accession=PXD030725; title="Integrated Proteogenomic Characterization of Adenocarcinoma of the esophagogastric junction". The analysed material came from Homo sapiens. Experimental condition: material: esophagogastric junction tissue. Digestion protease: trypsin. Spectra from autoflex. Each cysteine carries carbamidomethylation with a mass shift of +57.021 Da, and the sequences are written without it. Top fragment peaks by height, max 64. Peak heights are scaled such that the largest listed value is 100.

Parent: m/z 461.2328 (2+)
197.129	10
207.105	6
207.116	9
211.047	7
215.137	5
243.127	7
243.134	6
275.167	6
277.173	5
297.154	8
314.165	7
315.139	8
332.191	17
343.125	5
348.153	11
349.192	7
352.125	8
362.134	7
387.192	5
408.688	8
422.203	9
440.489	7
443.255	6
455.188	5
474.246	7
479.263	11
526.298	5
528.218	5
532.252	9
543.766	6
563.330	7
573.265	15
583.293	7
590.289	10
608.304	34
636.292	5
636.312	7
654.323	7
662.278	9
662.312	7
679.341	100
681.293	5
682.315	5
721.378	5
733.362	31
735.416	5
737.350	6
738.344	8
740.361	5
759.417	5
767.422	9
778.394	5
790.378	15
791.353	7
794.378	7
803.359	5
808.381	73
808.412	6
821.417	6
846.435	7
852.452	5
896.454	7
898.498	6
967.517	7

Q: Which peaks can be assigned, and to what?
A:
y2: 275.17
y3: 332.19
y4: 479.26
y5: 608.30
y6: 679.34
y7: 808.38
b2: 243.13
b3: 314.17
b5: 590.29
y6-NH3: 662.31
y7-H2O: 790.38
y7-NH3: 791.35
a2: 215.14
int. AEF: 348.15

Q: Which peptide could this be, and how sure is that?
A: LEAEFGQK (prob. 99%)

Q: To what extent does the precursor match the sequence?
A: The computed m/z is 461.2374; the error is therefore -10.1 ppm.

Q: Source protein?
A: Selenocysteine lyase (SCLY, Q96I15), residues 334 to 341.